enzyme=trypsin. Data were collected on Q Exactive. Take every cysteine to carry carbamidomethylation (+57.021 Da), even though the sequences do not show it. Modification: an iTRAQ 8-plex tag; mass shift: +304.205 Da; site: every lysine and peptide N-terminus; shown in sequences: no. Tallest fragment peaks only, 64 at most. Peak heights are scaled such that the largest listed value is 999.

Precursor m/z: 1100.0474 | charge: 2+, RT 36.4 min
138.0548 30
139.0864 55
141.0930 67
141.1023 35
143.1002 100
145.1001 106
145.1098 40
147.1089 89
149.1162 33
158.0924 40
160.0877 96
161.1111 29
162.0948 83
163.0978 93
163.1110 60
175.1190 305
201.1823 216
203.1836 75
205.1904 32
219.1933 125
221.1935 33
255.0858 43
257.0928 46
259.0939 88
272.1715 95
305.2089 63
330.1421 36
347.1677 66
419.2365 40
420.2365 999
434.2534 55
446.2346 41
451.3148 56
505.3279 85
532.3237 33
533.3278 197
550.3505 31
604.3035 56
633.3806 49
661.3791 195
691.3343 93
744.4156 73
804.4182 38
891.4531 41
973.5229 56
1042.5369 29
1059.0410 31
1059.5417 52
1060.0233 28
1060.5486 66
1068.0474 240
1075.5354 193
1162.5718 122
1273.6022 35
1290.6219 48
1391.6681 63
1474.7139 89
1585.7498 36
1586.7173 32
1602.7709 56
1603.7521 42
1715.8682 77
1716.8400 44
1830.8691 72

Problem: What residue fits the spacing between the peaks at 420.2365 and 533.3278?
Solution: The two peaks differ by 113.0913; this matches leucine or isoleucine (L/I), residue mass 113.0841.

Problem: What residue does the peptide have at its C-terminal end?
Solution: Arginine (R).

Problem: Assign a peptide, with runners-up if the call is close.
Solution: DIQM(+15.99)TQSPSSLSASVGDR (99%)

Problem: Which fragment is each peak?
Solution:
- 175.1190: y(1)
- 347.1677: y(3)
- 446.2346: y(4)
- 604.3035: y(6)
- 691.3343: y(7)
- 804.4182: y(8)
- 891.4531: y(9)
- 1075.5354: y(11)
- 1162.5718: y(12)
- 1290.6219: y(13)
- 1391.6681: y(14)
- 420.2365: b(1)
- 533.3278: b(2)
- 661.3791: b(3)
- 158.0924: y(1)-NH3
- 330.1421: y(3)-NH3
- 1273.6022: y(13)-NH3
- 1474.7139: y(15)-CH4SO
- 1602.7709: y(16)-CH4SO
- 744.4156: b(4)-CH4SO
- 973.5229: b(6)-CH4SO
- 1060.5486: b(7)-CH4SO
- 505.3279: a(2)
- 633.3806: a(3)
- 1068.0474: precursor-CH4SO²⁺

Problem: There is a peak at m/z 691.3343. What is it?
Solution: The peak at m/z 691.3343 is assigned to y(7), which represents the last 7 residues (SASVGDR), charge 1+.

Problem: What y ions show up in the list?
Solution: y1, y3, y4, y6, y7, y8, y9, y11, y12, y13 and y14.

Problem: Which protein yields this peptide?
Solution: Immunoglobulin kappa variable 1D-16 (IGKV1D-16, P01601), residues 23 to 40 (shared; other genes: 5).

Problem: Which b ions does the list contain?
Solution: b1, b2 and b3.